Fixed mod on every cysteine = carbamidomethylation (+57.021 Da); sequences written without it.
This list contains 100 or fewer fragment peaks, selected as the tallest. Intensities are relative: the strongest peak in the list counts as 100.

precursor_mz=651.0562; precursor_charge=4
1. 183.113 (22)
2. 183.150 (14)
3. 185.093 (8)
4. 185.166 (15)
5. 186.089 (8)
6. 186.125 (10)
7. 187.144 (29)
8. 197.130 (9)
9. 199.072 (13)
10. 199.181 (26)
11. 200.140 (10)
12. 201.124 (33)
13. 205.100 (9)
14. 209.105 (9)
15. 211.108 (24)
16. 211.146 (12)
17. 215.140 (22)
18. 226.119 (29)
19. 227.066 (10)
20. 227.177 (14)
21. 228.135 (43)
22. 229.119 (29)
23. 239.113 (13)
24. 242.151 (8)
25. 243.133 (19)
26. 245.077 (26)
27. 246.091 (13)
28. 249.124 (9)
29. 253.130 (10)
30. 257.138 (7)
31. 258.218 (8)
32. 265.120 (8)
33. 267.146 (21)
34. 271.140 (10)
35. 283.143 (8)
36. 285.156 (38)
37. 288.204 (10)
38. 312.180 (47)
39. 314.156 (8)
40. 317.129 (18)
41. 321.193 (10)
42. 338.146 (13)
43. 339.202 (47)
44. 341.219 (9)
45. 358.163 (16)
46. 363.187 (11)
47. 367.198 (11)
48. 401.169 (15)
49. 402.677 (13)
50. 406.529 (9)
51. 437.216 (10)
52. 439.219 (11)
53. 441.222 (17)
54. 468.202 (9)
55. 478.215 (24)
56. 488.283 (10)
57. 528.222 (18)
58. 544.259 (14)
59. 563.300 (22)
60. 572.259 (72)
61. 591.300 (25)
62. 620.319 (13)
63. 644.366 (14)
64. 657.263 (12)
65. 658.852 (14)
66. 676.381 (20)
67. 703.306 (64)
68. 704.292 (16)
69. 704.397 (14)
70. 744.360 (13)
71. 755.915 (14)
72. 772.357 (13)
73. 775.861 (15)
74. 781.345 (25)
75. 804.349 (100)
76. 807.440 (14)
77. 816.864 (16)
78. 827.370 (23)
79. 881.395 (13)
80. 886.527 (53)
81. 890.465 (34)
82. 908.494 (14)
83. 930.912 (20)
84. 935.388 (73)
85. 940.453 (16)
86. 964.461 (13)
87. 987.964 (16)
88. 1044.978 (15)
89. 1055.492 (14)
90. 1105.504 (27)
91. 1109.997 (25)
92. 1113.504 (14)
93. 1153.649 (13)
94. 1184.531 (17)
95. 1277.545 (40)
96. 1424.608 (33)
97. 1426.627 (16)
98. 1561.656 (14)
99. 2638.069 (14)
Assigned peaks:
312.180	y2
441.222	y3
572.259	y4
703.306	y5
804.349	y6
402.677	y6^2
935.388	y7
468.202	y7^2
1105.504	y9
1277.545	y11
1424.608	y12
1561.656	y13
781.345	y13^2
816.864	y14^2
881.395	y15^2
930.912	y16^2
1044.978	y18^2
228.135	b2
285.156	b3
704.292	y12-17^2
211.108	b2-17
267.146	b3-18
367.198	b4-17
775.861	b15-17^2
200.140	a2
271.140	int. NGV
338.146	int. EAH
358.163	int. EDI
401.169	int. GVED
437.216	int. VEAH
Likeliest peptide: LNGVEDIVEAHFGDAVMTMMEHR
Certainty: 99%
Other possibilities: -
Mods: none | Elemental formula: C110H173N31O36S3 | Calculated mass: 2600.1822 Da | Share of listed intensity explained: 43% | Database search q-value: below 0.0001

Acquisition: Digest: trypsin. Fragmentation was carried out by HCD.